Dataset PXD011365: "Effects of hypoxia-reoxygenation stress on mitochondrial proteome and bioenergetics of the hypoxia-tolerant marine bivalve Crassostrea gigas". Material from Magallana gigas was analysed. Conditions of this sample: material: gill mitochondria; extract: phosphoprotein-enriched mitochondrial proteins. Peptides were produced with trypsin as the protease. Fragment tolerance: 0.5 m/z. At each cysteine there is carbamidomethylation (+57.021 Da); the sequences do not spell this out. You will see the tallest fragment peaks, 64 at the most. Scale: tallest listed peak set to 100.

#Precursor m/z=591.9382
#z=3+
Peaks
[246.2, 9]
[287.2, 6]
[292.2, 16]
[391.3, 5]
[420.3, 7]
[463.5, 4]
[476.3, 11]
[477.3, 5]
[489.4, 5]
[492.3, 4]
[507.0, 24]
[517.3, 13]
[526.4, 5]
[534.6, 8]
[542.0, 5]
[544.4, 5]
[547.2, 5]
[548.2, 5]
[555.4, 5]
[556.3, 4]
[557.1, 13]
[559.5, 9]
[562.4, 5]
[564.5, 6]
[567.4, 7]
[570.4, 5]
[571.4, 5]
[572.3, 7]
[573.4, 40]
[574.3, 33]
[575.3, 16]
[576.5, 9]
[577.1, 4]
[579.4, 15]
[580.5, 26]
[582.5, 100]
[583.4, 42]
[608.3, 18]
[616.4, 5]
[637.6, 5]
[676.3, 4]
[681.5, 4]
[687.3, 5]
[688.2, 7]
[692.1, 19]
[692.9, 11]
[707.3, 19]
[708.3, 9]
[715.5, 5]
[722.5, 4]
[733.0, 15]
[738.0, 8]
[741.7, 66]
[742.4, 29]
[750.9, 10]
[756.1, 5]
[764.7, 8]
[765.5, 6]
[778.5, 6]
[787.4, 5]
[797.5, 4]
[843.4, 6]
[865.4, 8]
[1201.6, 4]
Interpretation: YQVSIHETENPN[Deamidated]DAR
How sure: 0.95
Theoretical neutral mass: 1772.7966 Da | Bonds covered: 7 of 14 | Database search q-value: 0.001 | Source protein: Sodium/potassium-transporting ATPase alpha chain (B3F730) | Order taken from the database: Y1-Q2, S4-E9, A14-R15
Peak identities: y2 246.2 | b2 292.2 | b3 391.3 | y4 476.3 | y4 iso1 477.3 | b9 2+ 544.4 | y5-H2O 555.4 | y5 573.4 | y6 687.3 | b12 2+ 707.3 | y13-H2O 2+ 733.0 | y13 2+ 741.7 | b13 2+ 764.7 | b10 1201.6